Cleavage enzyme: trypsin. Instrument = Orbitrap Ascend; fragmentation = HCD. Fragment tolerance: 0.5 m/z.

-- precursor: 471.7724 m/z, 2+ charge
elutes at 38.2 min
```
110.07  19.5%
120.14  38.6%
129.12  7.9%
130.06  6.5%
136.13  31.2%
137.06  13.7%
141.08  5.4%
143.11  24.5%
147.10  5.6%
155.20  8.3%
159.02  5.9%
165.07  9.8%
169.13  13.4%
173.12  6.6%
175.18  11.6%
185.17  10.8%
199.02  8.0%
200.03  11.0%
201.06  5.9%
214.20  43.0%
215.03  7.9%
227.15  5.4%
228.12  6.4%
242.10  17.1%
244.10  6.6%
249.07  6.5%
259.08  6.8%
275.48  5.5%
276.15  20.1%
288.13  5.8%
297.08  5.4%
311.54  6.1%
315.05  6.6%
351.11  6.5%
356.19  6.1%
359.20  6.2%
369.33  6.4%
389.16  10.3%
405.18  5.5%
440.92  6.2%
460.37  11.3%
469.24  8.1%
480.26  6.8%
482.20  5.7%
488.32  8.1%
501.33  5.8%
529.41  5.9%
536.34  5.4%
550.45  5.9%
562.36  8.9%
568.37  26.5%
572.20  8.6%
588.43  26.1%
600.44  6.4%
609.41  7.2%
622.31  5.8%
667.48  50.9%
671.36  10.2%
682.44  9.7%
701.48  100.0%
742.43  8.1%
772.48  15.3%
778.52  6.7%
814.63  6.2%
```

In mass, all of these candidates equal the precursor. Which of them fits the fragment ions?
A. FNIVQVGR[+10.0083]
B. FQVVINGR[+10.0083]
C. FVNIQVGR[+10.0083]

B, which is FQVVINGR[+10.0083].

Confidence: 99%
Annotation:
- y1, 185.17
- y2, 242.10
- b2-NH3, 259.08
- b2, 276.15
- y3, 356.19
- y4, 469.24
- y5, 568.37
- y6, 667.48
- b6, 701.48
- y7-NH3, 778.52